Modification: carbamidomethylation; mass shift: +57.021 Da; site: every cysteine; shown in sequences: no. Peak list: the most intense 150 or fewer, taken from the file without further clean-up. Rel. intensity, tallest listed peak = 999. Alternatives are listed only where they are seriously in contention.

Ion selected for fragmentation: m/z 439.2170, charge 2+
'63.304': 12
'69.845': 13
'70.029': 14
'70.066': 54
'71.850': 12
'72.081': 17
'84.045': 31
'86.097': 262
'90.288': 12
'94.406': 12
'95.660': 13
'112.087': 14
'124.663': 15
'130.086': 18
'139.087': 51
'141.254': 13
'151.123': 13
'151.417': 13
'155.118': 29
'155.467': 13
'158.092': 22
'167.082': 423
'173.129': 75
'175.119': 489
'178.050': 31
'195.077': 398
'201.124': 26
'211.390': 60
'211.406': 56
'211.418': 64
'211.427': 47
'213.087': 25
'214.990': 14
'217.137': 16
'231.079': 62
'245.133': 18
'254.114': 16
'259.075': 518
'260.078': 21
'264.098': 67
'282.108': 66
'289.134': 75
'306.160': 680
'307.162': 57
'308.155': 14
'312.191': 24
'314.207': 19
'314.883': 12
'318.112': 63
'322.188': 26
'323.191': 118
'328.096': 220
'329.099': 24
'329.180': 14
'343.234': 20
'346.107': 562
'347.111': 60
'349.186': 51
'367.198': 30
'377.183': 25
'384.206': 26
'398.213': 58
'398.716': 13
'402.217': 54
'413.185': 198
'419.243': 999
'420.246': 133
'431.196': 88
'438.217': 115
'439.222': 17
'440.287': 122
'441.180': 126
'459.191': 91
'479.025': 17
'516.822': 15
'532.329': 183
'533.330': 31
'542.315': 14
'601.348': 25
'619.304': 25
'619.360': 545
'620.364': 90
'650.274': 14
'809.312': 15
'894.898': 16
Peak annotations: y3 419.243; y2 306.160; b3 346.107; y5 619.360; b2 259.075; y1 175.119; b2-CH4SO 195.077; L/I immonium 86.097; b3-H2O 328.096; y4 532.329; y3 M+1 420.246; b4-H2O 441.180; b4 459.191; y5 M+1 620.364; a4 431.196; SL-CO internal 173.129; y2-NH3 289.134; b3-CH4SO 282.108; a3 318.112; a2 231.079; b3 M+1 347.111; y2 M+1 307.162; y3-NH3 402.217; y4 M+1 533.330; a1 84.045; SL internal 201.124; y5-H2O 601.348; b3-H2O M+1 329.099; y1-NH3 158.092; b2 M+1 260.078; SLL internal 314.207; LM internal 245.133; LM-CO internal 217.137; R-NH3 immonium 112.087
Top hit: (pyro)-QM(ox)SLLMR (99%)
Mods: cyclisation to pyroglutamate on the N-terminus and oxidation on M2
Calculated monoisotopic mass: 876.4197 Da
Share of listed intensity explained: 74%
Protein's organism: Synechocystis sp.
Stretches of unproven order: Q1-M2

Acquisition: Sample: Synechocystis sp. PCC 6803 substr. GT-I. Recorded for this sample: strain: PCC 6803 substrain GT-I; material: cells; medium: BG-11; setting: turbidostat photobioreactor, artificial day-night light regime, 7% CO2. For digestion, trypsin was used. The peptide ions were fragmented by HCD; the mass spectrometer was Q Exactive HF.